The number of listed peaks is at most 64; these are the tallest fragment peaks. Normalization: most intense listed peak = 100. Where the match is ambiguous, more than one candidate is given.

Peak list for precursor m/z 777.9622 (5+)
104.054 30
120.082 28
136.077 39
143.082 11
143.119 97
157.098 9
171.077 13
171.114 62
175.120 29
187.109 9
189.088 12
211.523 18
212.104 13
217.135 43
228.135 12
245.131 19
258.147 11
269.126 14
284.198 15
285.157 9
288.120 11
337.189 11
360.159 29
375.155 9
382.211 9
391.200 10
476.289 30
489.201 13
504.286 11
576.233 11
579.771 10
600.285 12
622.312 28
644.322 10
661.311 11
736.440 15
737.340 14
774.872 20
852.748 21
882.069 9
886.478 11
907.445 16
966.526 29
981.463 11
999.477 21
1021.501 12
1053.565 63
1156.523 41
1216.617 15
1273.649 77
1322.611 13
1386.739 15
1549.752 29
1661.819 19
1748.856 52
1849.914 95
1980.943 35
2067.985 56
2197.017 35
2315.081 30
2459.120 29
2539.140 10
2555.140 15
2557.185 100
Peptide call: GLSTADVSPNGIMSPFDESMTSLNLYHNGIDFYHR
Reliability: 99%
Mods: none
Theoretical neutral mass: 3884.7774 Da
Error: -0.7 ppm
Share of listed intensity explained: 64%
Bonds covered: 20 of 34
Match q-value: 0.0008
Neutral mass: 3884.775 Da
Order not fixed by the main ion series: G1-L2, T4-V7, S8-G11, I12-P15, N24-L25, G29-I30, F32-H34
Fragment ions: 104.054 (immonium M), 120.082 (immonium F), 136.077 (immonium Y), 143.119 (a2), 171.077 (internal ST-H2O), 171.114 (b2), 175.120 (y1), 187.109 (internal VS), 189.088 (internal ST), 212.104 (internal PN), 228.135 (internal LN), 245.131 (internal IM), 258.147 (b3), 269.126 (internal PNG), 285.157 (internal NGI), 288.120 (internal TAD), 360.159 (internal PFD), 375.155 (internal STAD), 382.211 (internal PNGI), 391.200 (internal NLY), 489.201 (internal PFDE), 504.286 (internal LNLY), 576.233 (internal PFDES), 579.771 (y9(2+)), 600.285 (internal PNGIMS), 622.312 (y4), 644.322 (b7), 661.311 (y10(2+)), 737.340 (y5), 774.872 (y12(2+)), 907.445 (y7), 981.463 (b11-H2O), 999.477 (b11), 1021.501 (y8), 1156.523 (y19(2+)), 1661.819 (y13), 1748.856 (y14), 1849.914 (y15), 1980.943 (y16), 2067.985 (y17), 2197.017 (y18), 2459.120 (y20), 2539.140 (y21-NH3)

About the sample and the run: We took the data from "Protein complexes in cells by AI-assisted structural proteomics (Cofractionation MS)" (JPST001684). The sample comes from Bacillus subtilis subsp. subtilis str. 168. The sample: strain: 168. Digested with trypsin. Instrument: Q Exactive.